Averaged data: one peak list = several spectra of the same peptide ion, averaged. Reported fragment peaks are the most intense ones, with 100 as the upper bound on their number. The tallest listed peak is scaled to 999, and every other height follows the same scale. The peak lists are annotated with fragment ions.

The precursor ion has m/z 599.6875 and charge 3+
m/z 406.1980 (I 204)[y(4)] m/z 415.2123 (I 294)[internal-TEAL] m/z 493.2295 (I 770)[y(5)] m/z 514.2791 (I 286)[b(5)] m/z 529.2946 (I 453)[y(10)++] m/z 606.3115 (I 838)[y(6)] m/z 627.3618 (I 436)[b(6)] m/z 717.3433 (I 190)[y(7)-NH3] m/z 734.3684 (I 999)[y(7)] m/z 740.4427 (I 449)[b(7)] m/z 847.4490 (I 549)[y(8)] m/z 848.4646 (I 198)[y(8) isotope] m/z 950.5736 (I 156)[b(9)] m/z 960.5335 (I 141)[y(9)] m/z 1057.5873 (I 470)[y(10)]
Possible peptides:
#1 LVTEALLPLLQLSSSGR, high, 99%
Modifications: none
Calculated monoisotopic mass: 1796.0407 Da
Residues the ladder does not order: L1-A5, S14-R17

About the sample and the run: The sample was sourced from Zea mays. How were the ions fragmented? By CID.